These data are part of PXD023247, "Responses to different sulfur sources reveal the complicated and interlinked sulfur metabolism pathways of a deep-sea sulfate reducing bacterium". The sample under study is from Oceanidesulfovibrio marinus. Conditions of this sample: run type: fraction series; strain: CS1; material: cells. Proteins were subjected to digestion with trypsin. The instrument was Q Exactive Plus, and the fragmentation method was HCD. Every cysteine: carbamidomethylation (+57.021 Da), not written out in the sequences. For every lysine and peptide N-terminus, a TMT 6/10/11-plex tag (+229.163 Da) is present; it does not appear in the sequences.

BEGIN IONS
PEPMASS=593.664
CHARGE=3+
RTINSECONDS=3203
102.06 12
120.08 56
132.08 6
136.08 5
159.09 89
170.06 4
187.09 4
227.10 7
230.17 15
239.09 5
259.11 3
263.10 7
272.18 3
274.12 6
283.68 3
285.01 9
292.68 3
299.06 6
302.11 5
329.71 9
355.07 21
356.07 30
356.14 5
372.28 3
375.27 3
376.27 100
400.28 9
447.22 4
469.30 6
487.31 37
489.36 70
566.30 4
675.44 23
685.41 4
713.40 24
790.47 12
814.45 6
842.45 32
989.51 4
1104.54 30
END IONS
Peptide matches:
- GLSPEEFDWLK [very high, 99%]
PTMs: only the fixed ones
Chemical formula: C78[13C]8H129N15[15N]2O23
Calculated mass: 1777.9656 Da
Matched intensity: 83%
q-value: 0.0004
Cleavage: one end was not made by the enzyme
Assigned peaks:
m/z 376.27: y(1)
m/z 159.09: imm(W)
m/z 489.36: y(2)
m/z 120.08: imm(F)
m/z 487.31: b(3)
m/z 842.45: b(6)
m/z 1104.54: b(8)
m/z 713.40: b(5)
m/z 675.44: y(3)
m/z 230.17: tag ion
m/z 102.06: imm(E)
m/z 790.47: y(4)
m/z 329.71: y(3)-17^2
m/z 400.28: b(2)
m/z 227.10: int(PE)
m/z 263.10: int(FD)
m/z 469.30: b(3)-18
m/z 814.45: a(6)
m/z 274.12: int(DW-28)
m/z 356.14: int(PEE)
m/z 302.11: int(DW)
m/z 989.51: b(7)
m/z 685.41: a(5)
m/z 372.28: a(2)